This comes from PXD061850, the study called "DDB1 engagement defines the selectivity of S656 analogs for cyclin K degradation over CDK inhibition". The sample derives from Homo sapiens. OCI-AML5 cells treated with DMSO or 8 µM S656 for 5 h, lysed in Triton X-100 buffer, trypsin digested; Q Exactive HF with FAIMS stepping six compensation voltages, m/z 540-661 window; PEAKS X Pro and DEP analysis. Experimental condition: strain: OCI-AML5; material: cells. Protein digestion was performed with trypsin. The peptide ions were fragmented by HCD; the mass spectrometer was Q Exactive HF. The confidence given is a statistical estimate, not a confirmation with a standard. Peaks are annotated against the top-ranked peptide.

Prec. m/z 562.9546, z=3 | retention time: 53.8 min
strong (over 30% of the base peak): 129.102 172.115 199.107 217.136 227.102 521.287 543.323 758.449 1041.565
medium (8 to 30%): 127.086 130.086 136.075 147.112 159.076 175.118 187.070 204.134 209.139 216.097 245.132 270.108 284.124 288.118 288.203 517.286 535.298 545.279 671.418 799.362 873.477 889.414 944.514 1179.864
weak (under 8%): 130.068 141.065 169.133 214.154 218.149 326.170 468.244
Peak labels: 175.12 [y1], 288.20 [y2], 543.32 [y5], 671.42 [y6], 758.45 [y7], 873.48 [y8], 944.51 [y9], 1041.57 [y10], 521.29 [y10^2], 245.13 [b2], 217.14 [a2], 141.07 [internal GT-18], 159.08 [internal GT], 187.07 [internal GE], 216.10 [internal TN], 270.11 [internal GET-18], 284.12 [internal PAD], 288.12 [internal GET]
Shortlist:
1) MLGETNPADSKPGTIR | 99%
Theoretical neutral mass: 1685.8407 Da; Share of listed intensity explained: 57%; Bonds covered: 9 of 15; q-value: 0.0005; Residues whose order the peaks leave open: M1-L2, G3-N6, P12-T14